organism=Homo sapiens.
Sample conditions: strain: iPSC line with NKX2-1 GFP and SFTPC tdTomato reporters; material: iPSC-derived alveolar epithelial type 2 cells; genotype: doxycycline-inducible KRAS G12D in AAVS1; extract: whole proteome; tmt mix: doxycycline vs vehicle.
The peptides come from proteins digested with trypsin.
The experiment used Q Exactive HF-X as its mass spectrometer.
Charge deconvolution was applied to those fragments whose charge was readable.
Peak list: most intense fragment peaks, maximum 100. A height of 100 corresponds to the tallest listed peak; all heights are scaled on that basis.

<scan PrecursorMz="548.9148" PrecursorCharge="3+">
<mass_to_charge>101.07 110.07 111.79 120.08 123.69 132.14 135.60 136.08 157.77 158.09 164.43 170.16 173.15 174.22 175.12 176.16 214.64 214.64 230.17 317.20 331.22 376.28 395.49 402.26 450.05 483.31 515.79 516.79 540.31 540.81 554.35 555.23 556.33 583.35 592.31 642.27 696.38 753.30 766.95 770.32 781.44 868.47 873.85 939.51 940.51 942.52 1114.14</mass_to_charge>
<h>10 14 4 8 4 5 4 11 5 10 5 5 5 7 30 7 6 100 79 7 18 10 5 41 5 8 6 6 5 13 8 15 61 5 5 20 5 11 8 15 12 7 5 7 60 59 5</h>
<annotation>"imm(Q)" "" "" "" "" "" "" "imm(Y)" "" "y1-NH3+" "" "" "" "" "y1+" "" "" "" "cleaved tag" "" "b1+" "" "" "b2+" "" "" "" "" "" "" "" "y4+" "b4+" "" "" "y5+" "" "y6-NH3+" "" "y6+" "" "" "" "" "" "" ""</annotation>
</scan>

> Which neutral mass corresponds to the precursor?
That works out to 1643.723 Da: (m/z − 1.00728) × 3.

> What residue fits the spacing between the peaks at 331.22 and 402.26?
Spacing 71.04 -> alanine (A), residue mass 71.04.

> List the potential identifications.
[TMT6plex]-TAPGM[Oxidation]GDQSGC[Carbamidomethyl]YR
Match probability: 0.99

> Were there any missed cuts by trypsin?
No, none.

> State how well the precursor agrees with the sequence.
Against the calculated m/z of 548.9151, the error is -0.6 ppm.

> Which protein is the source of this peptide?
RNA-binding protein 4B (RBM4B, Q9BQ04), residues 152 to 164; it is shared, with other genes numbering 1.